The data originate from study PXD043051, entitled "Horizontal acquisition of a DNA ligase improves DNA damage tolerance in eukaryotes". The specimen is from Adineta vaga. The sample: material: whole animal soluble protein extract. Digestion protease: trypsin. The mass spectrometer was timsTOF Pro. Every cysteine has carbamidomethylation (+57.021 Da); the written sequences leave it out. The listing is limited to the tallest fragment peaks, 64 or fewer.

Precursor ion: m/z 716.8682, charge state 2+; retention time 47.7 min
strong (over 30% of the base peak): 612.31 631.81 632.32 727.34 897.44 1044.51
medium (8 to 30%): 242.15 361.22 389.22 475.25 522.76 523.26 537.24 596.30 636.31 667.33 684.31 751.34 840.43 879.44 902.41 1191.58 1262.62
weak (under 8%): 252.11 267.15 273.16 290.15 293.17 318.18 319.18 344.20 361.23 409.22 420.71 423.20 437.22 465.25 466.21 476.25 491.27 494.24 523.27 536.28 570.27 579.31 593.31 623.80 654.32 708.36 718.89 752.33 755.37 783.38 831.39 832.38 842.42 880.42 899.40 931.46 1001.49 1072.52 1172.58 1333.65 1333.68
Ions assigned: 475.25 -> y4; 612.31 -> y5; 727.34 -> y6; 840.43 -> y7; 420.71 -> y7++; 897.44 -> y8; 1044.51 -> y9; 522.76 -> y9++; 1191.58 -> y10; 596.30 -> y10++; 1262.62 -> y11; 631.81 -> y11++; 1333.65 -> y12; 667.33 -> y12++; 242.15 -> b3; 389.22 -> b4; 536.28 -> b5; 593.31 -> b6; 1072.52 -> b10; 879.44 -> y8-H2O; 880.42 -> y8-NH3; 708.36 -> precursor-NH3++; 252.11 -> int. HN; 290.15 -> int. AAF; 423.20 -> int. AFFG; 437.22 -> int. AAFF; 465.25 -> int. FFGL; 466.21 -> int. DHNV; 523.26 -> y9++ M+1
Peptide: VAAFFGLDHNVDK
Match confidence: almost certain
Modified residues: none
Chemical formula: C66H97N17O19
Theoretical neutral mass: 1431.7147 Da
Share of listed intensity explained: 68%
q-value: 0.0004
Order not shown by the fragments: V11-K13